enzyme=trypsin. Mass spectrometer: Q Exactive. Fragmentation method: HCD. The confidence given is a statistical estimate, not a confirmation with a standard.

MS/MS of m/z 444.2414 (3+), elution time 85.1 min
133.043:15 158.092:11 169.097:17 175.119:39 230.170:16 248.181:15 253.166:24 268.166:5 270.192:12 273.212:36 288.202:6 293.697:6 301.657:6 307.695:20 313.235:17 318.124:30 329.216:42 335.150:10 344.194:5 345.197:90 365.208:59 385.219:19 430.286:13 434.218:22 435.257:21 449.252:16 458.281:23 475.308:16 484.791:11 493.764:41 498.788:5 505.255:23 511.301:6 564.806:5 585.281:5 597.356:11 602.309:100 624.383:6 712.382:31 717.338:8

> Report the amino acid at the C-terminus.
The residue is arginine (R).

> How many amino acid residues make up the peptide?
9 residues in total.

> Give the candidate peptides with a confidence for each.
[+229.1629]-DLRDPAVC[+57.0215]R [0.99]

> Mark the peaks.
{"immonium C(cam)": 133.043, "y1-17": 158.092, "internal-PA": 169.097, "y1": 175.119, "whole tag": 230.170, "internal-PAV": 268.166, "internal-LR": 270.192, "y5^2+": 301.657, "b3^2+": 307.695, "y2-17": 318.124, "y2": 335.150, "b1": 345.197, "b4^2+": 365.208, "internal-LRD": 385.219, "a2": 430.286, "y3": 434.218, "b6^2+": 449.252, "b2": 458.281, "y8^2+": 493.764, "b7^2+": 498.788, "y4": 505.255, "y5-17": 585.281, "b3-17": 597.356, "y5": 602.309, "b4-17": 712.382, "y6": 717.338}

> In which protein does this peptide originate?
Laminin subunit beta-2 (LAMB2, P55268), residues 400 to 408.

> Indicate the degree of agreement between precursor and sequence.
The calculated m/z is 444.2415, so the error is -0.2 ppm.